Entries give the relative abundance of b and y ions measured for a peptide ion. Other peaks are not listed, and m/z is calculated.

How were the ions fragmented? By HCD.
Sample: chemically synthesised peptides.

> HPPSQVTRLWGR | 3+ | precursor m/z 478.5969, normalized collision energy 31
• 648.862 → 9999 = y11^2+,
• 600.336 → 8500 = y10^2+,
• 235.119 → 1899 = b2,
• 551.809 → 1100 = y9^2+,
• 175.119 → 300 = y1,
• 418.220 → 200 = y3,
• 508.293 → 200 = y8^2+,
• 531.304 → 200 = y4

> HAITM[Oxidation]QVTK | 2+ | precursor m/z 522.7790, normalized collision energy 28
• 209.103 → 9999 = b2,
• 836.455 → 7597 = y7,
• 907.492 → 5800 = y8,
• 147.113 → 4699 = y1,
• 248.160 → 3701 = y2,
• 723.371 → 3701 = y6,
• 698.329 → 2700 = b6,
• 322.187 → 2400 = b3,
• 797.397 → 2300 = b7,
• 449.726 → 1300 = b8^2+,
• 898.445 → 1300 = b8,
• 349.668 → 800 = b6^2+,
• 570.270 → 700 = b5,
• 347.229 → 500 = y3,
• 399.202 → 500 = b7^2+,
• 622.323 → 500 = y5

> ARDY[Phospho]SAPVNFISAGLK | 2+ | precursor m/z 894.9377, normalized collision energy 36
• 1054.435 → 9999 = b9,
• 744.271 → 8300 = b6,
• 475.287 → 6401 = y5,
• 601.255 → 5600 = b10^2+,
• 147.113 → 4799 = y1,
• 317.218 → 4799 = y3,
• 940.392 → 4699 = b8,
• 1201.504 → 4299 = b10,
• 388.255 → 3601 = y4,
• 260.197 → 2099 = y2,
• 1045.604 → 1999 = y10,
• 527.721 → 1899 = b9^2+,
• 588.372 → 1800 = y6,
• 1314.588 → 1300 = b11,
• 343.172 → 1000 = b3,
• 1529.678 → 1000 = b14,
• 849.483 → 900 = y8,
• 228.146 → 700 = b2,
• 470.700 → 700 = b8^2+,
• 673.234 → 700 = b5,
• 735.440 → 700 = y7,
• 586.202 → 500 = b4,
• 701.314 → 500 = b12^2+,
• 841.324 → 300 = b7,
• 1642.762 → 300 = b15,
• 859.419 → 200 = y15^2+,
• 1116.641 → 200 = y11

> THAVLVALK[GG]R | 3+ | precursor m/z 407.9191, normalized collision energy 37
• 310.151 → 9999 = b3,
• 409.219 → 8500 = b4,
• 601.378 → 7099 = y4,
• 239.114 → 6098 = b2,
• 522.303 → 3999 = b5,
• 530.341 → 3999 = y3,
• 175.119 → 3798 = y1,
• 417.257 → 3501 = y2,
• 700.446 → 900 = y5,
• 621.372 → 600 = b6,
• 265.674 → 100 = y3^2+,
• 524.319 → 100 = b9^2+,
• 692.409 → 100 = b7,
• 813.531 → 100 = y6

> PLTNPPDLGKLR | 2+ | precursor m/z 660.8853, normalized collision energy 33
• 895.536 → 9999 = y8,
• 448.272 → 4799 = y8^2+,
• 1110.627 → 3601 = y10,
• 211.144 → 3501 = b2,
• 798.483 → 2700 = y7,
• 586.404 → 2500 = y5,
• 1009.579 → 2300 = y9,
• 312.192 → 1800 = b3,
• 426.235 → 1600 = b4,
• 175.119 → 800 = y1,
• 399.745 → 500 = y7^2+,
• 505.293 → 500 = y9^2+,
• 555.817 → 500 = y10^2+,
• 701.430 → 500 = y6,
• 1223.711 → 500 = y11,
• 288.203 → 300 = y2,
• 473.319 → 300 = y4,
• 523.287 → 300 = b5,
• 612.359 → 300 = y11^2+,
• 735.367 → 200 = b7

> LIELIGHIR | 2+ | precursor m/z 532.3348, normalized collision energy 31
• 837.494 → 9999 = y7,
• 482.283 → 4799 = y4,
• 595.367 → 3999 = y5,
• 227.175 → 3501 = b2,
• 708.452 → 3300 = y6,
• 356.218 → 3100 = b3,
• 419.251 → 1200 = y7^2+,
• 469.302 → 1100 = b4,
• 475.793 → 1100 = y8^2+,
• 175.119 → 900 = y1,
• 425.262 → 600 = y3,
• 950.578 → 600 = y8,
• 288.203 → 400 = y2,
• 354.729 → 400 = y6^2+,
• 298.187 → 300 = y5^2+,
• 776.466 → 100 = b7

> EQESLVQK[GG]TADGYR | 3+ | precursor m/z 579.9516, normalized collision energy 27
• 510.231 → 9999 = y4,
• 581.268 → 9599 = y5,
• 682.315 → 8900 = y6,
• 576.294 → 4499 = y9^2+,
• 462.730 → 3401 = y7^2+,
• 395.204 → 3200 = y3,
• 924.453 → 3100 = y7,
• 526.760 → 2500 = y8^2+,
• 740.873 → 2400 = y12^2+,
• 1052.512 → 2199 = y8,
• 676.352 → 1999 = y11^2+,
• 258.108 → 1700 = b2,
• 632.836 → 1400 = y10^2+,
• 175.119 → 1000 = y1,
• 1151.580 → 600 = y9,
• 587.267 → 500 = b5,
• 686.336 → 500 = b6,
• 814.394 → 500 = b7,
• 291.138 → 400 = y5^2+,
• 338.182 → 400 = y2,
• 804.902 → 400 = y13^2+,
• 387.151 → 300 = b3